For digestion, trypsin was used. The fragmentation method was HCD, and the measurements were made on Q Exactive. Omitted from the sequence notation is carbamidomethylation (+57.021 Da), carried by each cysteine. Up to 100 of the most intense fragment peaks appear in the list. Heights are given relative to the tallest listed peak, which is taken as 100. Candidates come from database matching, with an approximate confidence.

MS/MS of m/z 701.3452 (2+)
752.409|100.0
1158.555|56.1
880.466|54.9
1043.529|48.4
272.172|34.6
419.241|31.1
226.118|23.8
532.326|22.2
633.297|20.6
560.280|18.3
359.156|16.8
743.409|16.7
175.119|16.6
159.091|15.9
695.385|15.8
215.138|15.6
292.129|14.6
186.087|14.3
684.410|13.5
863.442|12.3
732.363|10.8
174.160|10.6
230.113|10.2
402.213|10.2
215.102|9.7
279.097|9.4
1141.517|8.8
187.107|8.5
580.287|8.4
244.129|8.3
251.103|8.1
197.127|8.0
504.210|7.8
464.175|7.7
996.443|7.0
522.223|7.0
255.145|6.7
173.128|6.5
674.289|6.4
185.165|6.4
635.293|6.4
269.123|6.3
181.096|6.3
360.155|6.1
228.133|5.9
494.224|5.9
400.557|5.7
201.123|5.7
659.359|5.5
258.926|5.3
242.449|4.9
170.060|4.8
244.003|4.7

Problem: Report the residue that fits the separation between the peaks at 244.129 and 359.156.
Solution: Spacing 115.027 -> aspartate (D), residue mass 115.027.

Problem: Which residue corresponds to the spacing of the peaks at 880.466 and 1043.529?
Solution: For a gap of 163.063, the match is tyrosine (Y), with residue mass 163.063.

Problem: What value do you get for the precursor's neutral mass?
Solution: 1400.676 Da = 2 × (m/z − 1.00728).

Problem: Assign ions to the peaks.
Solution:
m/z 175.119: y1 +R
m/z 272.172: y2 +P
m/z 419.241: y3 +F
m/z 532.326: y4 +I
m/z 695.385: y5 +Y
m/z 752.409: y6 +G
m/z 880.466: y7 +Q
m/z 1043.529: y8 +Y
m/z 1158.555: y9 +D
m/z 244.129: b3 +GSV
m/z 359.156: b4 +D
m/z 522.223: b5 +Y
m/z 255.145: y2-NH3
m/z 402.213: y3-NH3
m/z 863.442: y7-NH3
m/z 226.118: b3-H2O
m/z 504.210: b5-H2O
m/z 494.224: a5
m/z 186.087: internal-QG
m/z 187.107: internal-SV
m/z 215.102: internal-VD
m/z 251.103: internal-DY-CO
m/z 279.097: internal-DY
m/z 292.129: internal-YQ
m/z 464.175: internal-DYQG

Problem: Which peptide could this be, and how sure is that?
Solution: GSVDYQGYIFPR
Estimated confidence: 99%